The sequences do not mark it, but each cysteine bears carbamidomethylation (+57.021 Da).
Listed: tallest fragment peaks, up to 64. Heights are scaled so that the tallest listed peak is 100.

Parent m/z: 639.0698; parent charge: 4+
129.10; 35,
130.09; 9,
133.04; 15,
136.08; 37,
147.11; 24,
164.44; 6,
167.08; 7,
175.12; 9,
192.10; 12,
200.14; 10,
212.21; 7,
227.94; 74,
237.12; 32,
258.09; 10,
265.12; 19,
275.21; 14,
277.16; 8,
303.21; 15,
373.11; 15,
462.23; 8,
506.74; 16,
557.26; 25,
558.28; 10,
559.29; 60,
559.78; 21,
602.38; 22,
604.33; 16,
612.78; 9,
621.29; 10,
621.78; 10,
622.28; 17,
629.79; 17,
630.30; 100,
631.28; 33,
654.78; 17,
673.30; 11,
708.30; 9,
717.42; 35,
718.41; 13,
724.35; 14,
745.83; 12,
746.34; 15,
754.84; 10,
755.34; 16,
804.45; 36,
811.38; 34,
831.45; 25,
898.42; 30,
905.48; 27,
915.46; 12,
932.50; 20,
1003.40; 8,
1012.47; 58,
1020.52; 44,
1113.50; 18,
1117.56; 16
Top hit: GM[Dioxidation]DKMIQDGKGDVTITNDGATILK (unlikely, 20%); alternatively GMDKM[Dioxidation]IQDGKGDVTITNDGATILK (unlikely, 20%)
Assignments (best match):
ion	m/z
y1	147.11
y6	602.38
y7	717.42
y8	831.45
y9	932.50
b6	708.30
b12^2	654.78
b14^2	754.84
b15^2	811.38
y1-H2O	129.10
y1-NH3	130.09
y9-NH3	915.46
b14-H2O^2	745.83
b14-NH3^2	746.34
b14^2+i	755.34

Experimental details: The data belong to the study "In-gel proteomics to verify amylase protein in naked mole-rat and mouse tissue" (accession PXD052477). Species in the dataset: Mus musculus and Heterocephalus glaber. Experimental condition: extract: in-gel tryptic digest. Proteins were cut into peptides with trypsin. Instrument: Orbitrap Exploris 480; fragmentation: HCD.